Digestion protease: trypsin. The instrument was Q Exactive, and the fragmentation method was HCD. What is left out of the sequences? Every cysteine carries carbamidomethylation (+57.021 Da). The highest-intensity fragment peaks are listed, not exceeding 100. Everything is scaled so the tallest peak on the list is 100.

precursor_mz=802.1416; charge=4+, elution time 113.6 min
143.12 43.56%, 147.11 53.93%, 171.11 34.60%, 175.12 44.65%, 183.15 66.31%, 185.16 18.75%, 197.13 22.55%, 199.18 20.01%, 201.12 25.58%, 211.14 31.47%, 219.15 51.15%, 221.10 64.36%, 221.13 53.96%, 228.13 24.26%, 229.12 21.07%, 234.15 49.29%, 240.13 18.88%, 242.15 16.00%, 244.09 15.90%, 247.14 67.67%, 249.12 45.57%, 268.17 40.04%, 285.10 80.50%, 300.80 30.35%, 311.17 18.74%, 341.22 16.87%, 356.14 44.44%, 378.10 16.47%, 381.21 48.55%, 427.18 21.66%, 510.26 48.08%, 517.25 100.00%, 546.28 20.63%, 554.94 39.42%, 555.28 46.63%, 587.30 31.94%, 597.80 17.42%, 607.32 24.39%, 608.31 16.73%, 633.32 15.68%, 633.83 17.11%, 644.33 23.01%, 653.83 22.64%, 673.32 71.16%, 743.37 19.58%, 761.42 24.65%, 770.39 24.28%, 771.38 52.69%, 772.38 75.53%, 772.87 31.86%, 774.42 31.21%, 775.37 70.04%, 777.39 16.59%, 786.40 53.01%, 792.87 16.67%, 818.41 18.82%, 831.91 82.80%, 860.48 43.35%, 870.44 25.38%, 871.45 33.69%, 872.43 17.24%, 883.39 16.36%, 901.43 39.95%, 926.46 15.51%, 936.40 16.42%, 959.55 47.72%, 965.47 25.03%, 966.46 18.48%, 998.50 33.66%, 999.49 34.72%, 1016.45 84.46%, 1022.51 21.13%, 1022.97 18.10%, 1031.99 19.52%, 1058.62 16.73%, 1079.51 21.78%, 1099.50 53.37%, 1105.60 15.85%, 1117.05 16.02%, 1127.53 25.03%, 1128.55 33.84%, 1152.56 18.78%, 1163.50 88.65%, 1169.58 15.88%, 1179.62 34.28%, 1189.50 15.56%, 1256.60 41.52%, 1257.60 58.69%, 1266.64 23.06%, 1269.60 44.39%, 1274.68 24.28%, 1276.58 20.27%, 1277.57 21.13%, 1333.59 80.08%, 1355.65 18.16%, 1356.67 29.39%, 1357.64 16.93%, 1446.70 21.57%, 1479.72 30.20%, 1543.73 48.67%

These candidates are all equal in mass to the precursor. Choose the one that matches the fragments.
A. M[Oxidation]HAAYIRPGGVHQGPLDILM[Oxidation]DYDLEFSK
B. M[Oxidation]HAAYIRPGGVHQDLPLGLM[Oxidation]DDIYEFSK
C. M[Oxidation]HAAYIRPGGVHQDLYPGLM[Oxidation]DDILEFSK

Answer: B, M[Oxidation]HAAYIRPGGVHQDLPLGLM[Oxidation]DDIYEFSK.

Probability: 0.99
Labelled peaks: [(147.11, "y1+"), (221.10, "b2-CH4SO+"), (234.15, "y2+"), (268.17, "int(PLG)"), (285.10, "b2+"), (311.17, "int(PGGV)"), (356.14, "b3+"), (378.10, "int(M[Oxidation]DD)"), (381.21, "y3+"), (427.18, "b4+"), (510.26, "y4+"), (517.25, "b14+++"), (554.94, "b15+++"), (555.28, "b15+++ isotope"), (587.30, "b16+++"), (653.83, "b12++"), (673.32, "y5+"), (772.38, "y13++"), (775.37, "b14++"), (786.40, "y6+"), (831.91, "b15++"), (901.43, "y7+"), (965.47, "b18++"), (1016.45, "y8+"), (1099.50, "y9-CH4SO+"), (1152.56, "b11-NH3+"), (1163.50, "y9+"), (1169.58, "b11+"), (1269.60, "y11-CH4SO+"), (1276.58, "y10+"), (1277.57, "y10+ isotope"), (1333.59, "y11+"), (1446.70, "y12+"), (1543.73, "y13+")]